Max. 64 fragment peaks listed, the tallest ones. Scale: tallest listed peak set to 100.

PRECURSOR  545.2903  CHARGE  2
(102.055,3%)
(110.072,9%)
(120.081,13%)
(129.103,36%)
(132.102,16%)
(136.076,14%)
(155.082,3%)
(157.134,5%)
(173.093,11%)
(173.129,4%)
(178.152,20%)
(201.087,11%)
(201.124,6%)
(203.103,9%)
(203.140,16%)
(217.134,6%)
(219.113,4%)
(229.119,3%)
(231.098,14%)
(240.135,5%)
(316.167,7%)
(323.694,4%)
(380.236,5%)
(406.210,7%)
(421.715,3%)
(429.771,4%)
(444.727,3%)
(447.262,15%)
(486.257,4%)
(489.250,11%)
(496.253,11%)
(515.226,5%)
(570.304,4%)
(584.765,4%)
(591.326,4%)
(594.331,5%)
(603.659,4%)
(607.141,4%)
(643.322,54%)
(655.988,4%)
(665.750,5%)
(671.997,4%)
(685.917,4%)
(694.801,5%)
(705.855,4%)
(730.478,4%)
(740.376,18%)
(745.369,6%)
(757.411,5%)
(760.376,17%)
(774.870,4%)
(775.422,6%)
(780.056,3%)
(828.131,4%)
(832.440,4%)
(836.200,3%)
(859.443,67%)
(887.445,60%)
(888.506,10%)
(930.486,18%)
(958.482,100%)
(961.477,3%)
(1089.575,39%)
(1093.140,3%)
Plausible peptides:
#1 KETHFPFAI [0.99]
Modifications: none
Chemical formula: C53H76N12O13
Intensity explained: 64%
Cleavages seen: 7 of 8
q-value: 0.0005
Protein match: HEAT repeat-containing protein 1 (HEATR1, Q9H583)
Species: Homo sapiens
Order not fixed by the main ion series: T3-H4
Explained peaks: {"y1+": 132.10, "y2+": 203.14, "y4+": 447.26, "y5+": 594.33, "y7+": 832.44, "y8+": 961.48, "b4+": 496.25, "b5+": 643.32, "b6+": 740.38, "b7+": 887.45, "b8+": 958.48, "b2-H2O+": 240.14, "a7+": 859.44, "a8+": 930.49, "parent+": 1089.58, "ET-CO internal": 203.10, "FA internal": 219.11, "ET internal": 231.10, "PFA internal": 316.17, "ETHF internal": 515.23, "imm E": 102.06, "imm H": 110.07, "imm F": 120.08}

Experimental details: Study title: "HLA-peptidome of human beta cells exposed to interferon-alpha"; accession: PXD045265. Source species: Homo sapiens. Experimental condition: strain: ECN90 beta-cell line; material: pancreatic beta cells; treatment: interferon-alpha; fraction: even HPLC fractions pool. No protease digestion was performed before the peptides were measured. Tandem mass spectra were obtained on Q Exactive HF.